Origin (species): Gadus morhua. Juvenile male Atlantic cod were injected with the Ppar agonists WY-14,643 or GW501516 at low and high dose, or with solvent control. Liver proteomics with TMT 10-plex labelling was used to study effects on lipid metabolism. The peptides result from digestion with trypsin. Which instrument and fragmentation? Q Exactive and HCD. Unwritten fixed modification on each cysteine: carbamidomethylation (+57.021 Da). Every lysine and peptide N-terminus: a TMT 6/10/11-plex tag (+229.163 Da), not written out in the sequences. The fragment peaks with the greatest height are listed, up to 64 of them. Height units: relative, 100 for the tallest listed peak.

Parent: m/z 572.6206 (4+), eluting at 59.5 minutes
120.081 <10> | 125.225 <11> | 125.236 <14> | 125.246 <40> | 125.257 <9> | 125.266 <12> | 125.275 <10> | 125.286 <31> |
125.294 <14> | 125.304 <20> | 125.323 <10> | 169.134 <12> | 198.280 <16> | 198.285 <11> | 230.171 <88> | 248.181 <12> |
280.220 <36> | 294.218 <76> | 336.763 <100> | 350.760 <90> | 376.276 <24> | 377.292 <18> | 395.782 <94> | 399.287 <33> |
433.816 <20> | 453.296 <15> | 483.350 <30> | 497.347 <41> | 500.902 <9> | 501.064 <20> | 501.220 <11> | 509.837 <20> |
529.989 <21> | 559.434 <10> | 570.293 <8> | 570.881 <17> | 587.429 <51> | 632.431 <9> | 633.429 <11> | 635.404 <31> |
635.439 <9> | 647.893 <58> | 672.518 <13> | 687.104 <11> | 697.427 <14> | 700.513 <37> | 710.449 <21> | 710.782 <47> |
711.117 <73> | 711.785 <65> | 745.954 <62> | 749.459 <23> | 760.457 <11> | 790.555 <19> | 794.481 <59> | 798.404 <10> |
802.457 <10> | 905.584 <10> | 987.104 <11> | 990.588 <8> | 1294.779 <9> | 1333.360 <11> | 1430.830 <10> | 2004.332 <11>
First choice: KLPPVFELDGKK (99%)
Error: +2.0 ppm
Intensity explained: 54%
Cleavages seen: 10 of 11
Protein match: Adenylyl cyclase-associated protein (cap1, A0A8C5CG40)
Protein positions: 316-327
Taxon: Gadus morhua
Assignments:
F immonium	120.081
tag ion	230.171
b1²⁺	294.218
b2²⁺	350.760
y1	376.276
y3²⁺	395.782
b3²⁺	399.287
y4²⁺	453.296
b5²⁺	497.347
y5²⁺	509.837
y10³⁺	529.989
a1	559.434
internal-PPVFE	570.293
b6²⁺	570.881
b1	587.429
b7²⁺	635.404
y7²⁺	647.893
a2	672.518
y8²⁺	697.427
b2	700.513
y9²⁺	745.954
b9²⁺	749.459
y3	790.555
y10²⁺	794.481
y4	905.584
y7	1294.779